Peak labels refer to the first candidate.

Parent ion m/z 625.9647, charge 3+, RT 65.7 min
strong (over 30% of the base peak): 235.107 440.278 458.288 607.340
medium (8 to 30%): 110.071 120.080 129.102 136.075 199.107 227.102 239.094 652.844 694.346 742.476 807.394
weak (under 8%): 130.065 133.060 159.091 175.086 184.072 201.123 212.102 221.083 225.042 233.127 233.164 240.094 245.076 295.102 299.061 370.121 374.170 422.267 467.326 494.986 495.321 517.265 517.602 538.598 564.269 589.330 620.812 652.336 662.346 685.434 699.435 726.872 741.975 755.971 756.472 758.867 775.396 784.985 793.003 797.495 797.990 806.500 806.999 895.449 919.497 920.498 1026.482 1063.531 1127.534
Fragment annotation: 120.080 -> F immonium, 235.107 -> a2, 538.598 -> y13+++, 564.269 -> y9++, 620.812 -> y10++, 662.346 -> y11-CH4SO++, 694.346 -> y11++, 726.872 -> y12-CH4SO++, 758.867 -> y12++, 775.396 -> y13-CH4SO++, 807.394 -> y13++, 895.449 -> y7, 1026.482 -> y8, 1063.531 -> y9-CH4SO, 1127.534 -> y9
First choice: DFPEFLTMM(+15.99)ARKMKD - 0.60; DFPEFLTMMARKM(+15.99)KD - 0.35; DFPEFLTM(+15.99)MARKMKD - 0.05
The fragments leave the site open.
Protein: Calmodulin-1 (CALM1, P0DP23)
Taxon: Homo sapiens

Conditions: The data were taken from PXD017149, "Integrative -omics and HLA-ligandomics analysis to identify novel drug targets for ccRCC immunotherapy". Organism of origin: Homo sapiens. The sample: material: tumor tissue; clinical group: clear cell renal cell carcinoma; extract: HLA class II peptides (Tü39 and L243 immunoprecipitation). Protease digestion: not performed. Instrument: LTQ Orbitrap; fragmentation: HCD.